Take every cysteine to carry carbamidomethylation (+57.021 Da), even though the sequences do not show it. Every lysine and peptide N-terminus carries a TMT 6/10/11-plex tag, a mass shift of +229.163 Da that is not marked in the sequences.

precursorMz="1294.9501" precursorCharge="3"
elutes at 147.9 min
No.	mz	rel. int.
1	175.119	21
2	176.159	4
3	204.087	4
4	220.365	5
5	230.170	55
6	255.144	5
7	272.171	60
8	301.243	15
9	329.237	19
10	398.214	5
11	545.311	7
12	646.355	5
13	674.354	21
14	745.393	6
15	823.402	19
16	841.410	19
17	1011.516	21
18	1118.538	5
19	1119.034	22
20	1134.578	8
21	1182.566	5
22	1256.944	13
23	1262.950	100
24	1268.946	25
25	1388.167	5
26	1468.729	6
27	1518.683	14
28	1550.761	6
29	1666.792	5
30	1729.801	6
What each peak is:
| m/z | ion |
|---|---|
| 175.119 | y1 +R |
| 272.171 | y2 +P |
| 329.237 | b1 +V |
| 545.311 | b3 +SE |
| 674.354 | b4 +E |
| 745.393 | b5 +A |
| 1518.683 | b11 |
| 1118.538 | b16 2+ |
| 1182.566 | b17 2+ +Q |
| 255.144 | y2-NH3 |
| 398.214 | y4-H3PO4 |
| 823.402 | y8-H3PO4 |
| 1388.167 | b21-NH3 2+ |
| 301.243 | a1 |
| 646.355 | a4 |
| 230.170 | tag ion |
Interpretation: VSEEAESQQWDTSKGDQVSQNGLPAEQGS[+79.9663]PR
Conf.: 0.65
Lower-ranked matches: VSEEAESQQWDTSKGDQVS[+79.9663]QNGLPAEQGSPR (0.20)
Same sequence; the site is what is uncertain.
Protein: Spectrin beta chain, non-erythrocytic 1 (Sptbn1, Q62261)
Residues: 2109-2139
Protein's organism: Mus musculus
Observed mass: 3881.828 Da

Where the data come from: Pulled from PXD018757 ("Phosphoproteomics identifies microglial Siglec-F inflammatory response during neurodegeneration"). Sample organism: Mus musculus. Sample details: method: TMT labelled, phosphopeptide enrichment, LC-MS/MS. Enzymatic digestion was performed using trypsin. Fragmentation: HCD.